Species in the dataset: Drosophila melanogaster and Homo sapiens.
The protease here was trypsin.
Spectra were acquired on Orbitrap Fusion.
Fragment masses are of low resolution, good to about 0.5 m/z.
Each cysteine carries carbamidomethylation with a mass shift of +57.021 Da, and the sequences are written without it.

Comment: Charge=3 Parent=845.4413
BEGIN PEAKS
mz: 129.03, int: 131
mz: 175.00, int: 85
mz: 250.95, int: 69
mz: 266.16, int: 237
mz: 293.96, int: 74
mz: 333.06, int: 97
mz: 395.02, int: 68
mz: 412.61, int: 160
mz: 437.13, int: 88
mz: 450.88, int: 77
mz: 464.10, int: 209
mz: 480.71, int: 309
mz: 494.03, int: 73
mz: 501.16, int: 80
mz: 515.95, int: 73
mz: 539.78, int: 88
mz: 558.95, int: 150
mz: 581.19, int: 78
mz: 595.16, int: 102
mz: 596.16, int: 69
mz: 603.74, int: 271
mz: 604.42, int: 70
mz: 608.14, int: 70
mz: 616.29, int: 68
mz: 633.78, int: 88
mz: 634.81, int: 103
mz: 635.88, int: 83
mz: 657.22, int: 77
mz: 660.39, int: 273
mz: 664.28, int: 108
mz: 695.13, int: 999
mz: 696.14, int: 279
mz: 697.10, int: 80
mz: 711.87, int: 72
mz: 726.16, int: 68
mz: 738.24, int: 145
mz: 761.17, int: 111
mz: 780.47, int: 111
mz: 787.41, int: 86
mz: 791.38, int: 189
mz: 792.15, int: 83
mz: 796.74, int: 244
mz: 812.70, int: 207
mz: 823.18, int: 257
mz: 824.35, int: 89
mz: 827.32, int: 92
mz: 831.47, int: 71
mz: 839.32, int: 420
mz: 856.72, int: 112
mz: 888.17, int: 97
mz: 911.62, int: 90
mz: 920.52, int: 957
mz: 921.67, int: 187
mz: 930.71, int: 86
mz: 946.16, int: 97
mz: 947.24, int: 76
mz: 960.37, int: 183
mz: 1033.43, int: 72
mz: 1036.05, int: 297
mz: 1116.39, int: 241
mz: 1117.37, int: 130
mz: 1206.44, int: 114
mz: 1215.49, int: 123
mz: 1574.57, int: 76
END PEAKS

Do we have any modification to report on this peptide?
No, none to report.

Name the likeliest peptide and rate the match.
SYGRPISGQMEIVGVHKPQHGTR (very strong, 99%)

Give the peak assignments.
175.00 y1, 250.95 b2, 333.06 y3, 412.61 y7^2, 464.10 b4, 480.71 y8^2, 581.19 y5-NH3, 595.16 b11-NH3^2 or b11-H2O^2, 603.74 b11^2, 608.14 y11^2, 657.22 b6-NH3, 660.39 b12^2, 695.13 y6, 696.14 y6 isotope, 738.24 b14^2, 761.17 b7, 823.18 y7, 824.35 y7 isotope, 839.32 parent-H2O^3, 856.72 b16^2, 920.52 b17^2, 930.71 y17^2, 946.16 b9, 960.37 y8, 1033.43 b19^2, 1036.05 y19^2, 1116.39 y10, 1117.37 y10 isotope, 1206.44 b11, 1215.49 y11, 1574.57 b15

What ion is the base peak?
The ion y6 accounts for m/z 695.13: the last 6 residues (PQHGTR), charge 1+.

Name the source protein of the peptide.
GH21273p (BEST:LD29996, Q9VNA3, Drosophila melanogaster), residues 168 to 190.

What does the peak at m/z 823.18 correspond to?
The peak at m/z 823.18 is y7: the last 7 residues (KPQHGTR), charge 1+.